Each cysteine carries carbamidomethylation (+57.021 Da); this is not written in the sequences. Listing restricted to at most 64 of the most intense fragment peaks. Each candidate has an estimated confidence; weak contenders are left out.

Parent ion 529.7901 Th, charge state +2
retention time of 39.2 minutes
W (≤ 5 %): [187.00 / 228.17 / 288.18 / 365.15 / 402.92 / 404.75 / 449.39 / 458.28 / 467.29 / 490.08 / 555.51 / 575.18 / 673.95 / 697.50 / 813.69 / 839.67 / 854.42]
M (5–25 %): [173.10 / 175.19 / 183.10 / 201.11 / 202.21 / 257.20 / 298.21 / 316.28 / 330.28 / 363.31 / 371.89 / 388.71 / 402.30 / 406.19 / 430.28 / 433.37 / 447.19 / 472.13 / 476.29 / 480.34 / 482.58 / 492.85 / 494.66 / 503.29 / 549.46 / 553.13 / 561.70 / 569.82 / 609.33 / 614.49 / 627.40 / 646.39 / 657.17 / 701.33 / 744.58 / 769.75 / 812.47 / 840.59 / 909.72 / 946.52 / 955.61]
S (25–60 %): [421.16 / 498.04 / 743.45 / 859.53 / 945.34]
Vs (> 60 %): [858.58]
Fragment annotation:
173.10,a2
183.10,b2-H2O
201.11,b2
298.21,b3-H2O
316.28,b3
363.31,y3 or y7-H2O 2+
458.28,y4-H2O
476.29,y4
646.39,y6
743.45,y7
744.58,y7 isotope
858.58,y8
859.53,y8 isotope
Likeliest peptide: LSS(+27.99)PAVITDK (90%)
Modified residues: formylation on S3
Formula: C46H79N11O17
Error: +0.1 ppm
Cleavages seen: 4 of 9
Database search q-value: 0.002
From protein: Plasminogen (PLG, P00747)
Position in protein: 671-680
Species: Homo sapiens
Measured neutral mass: 1057.566 Da
Order not shown by the fragments: L1-S2, A5-V6, I7-K10

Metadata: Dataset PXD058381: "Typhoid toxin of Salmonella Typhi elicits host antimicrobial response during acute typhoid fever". Sample species: Homo sapiens. The sample: material: blood plasma, immunodepleted of 14 abundant proteins. The peptides come from proteins digested with trypsin. Instrument used: LTQ Orbitrap Elite. Fragmentation used: CID. The fragment scans are low resolution (about ±0.5 m/z).